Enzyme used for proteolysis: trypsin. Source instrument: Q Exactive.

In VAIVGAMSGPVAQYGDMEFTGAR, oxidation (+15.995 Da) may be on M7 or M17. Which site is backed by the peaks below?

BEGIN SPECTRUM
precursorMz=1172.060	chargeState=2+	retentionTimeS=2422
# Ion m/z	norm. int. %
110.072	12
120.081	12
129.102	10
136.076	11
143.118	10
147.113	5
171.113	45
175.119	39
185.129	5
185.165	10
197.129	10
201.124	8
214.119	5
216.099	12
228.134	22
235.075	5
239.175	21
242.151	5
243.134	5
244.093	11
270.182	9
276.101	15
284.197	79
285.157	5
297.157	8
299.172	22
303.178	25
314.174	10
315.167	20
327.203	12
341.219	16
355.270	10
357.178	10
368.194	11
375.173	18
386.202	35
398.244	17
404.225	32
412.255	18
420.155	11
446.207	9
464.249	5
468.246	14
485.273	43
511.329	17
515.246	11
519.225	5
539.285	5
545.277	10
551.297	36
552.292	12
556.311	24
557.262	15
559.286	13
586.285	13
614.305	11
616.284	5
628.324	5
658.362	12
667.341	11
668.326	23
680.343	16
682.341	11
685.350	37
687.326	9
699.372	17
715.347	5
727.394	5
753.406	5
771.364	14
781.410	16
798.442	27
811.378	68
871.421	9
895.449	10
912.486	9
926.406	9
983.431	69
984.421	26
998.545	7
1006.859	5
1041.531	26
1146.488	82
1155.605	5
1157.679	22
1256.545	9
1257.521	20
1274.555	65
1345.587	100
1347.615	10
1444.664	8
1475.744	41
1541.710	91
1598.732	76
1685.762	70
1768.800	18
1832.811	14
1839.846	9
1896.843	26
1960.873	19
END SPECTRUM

There is a fit between y10 at 1146.488, y12 at 1345.587 and y14 at 1541.710 and M7, and none between y10 at 1146.488, y12 at 1345.587 and y14 at 1541.710 and M17. The site is M7: VAIVGAM[Oxidation]SGPVAQYGDMEFTGAR.

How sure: secure, 99%
Assigned peaks: 120.081: Imm-F, 136.076: Imm-Y, 143.118: a2, 171.113: b2, 175.119: y1, 185.129: internal AI, 197.129: internal PV, 228.134: internal VGA, 235.075: internal M[Oxidation]S, 270.182: internal IVG, 276.101: internal GAM[Oxidation], 284.197: b3, 299.172: internal VAQ, 303.178: y3, 341.219: internal AIVG, 375.173: internal VGAM[Oxidation], 404.225: y4, 511.329: b6, 551.297: y5, 559.286: internal PVAQY, 658.362: b7, 680.343: y6, 727.394: b8-H2O, 771.364: y14^2+, 811.378: y7, 926.406: y8, 983.431: y9, 998.545: b11, 1146.488: y10, 1256.545: y11-H2O, 1257.521: y11-NH3, 1274.555: y11, 1345.587: y12, 1444.664: y13, 1541.710: y14, 1598.732: y15, 1685.762: y16, 1768.800: y17-CH4SO, 1832.811: y17, 1839.846: y18-CH4SO, 1960.873: y19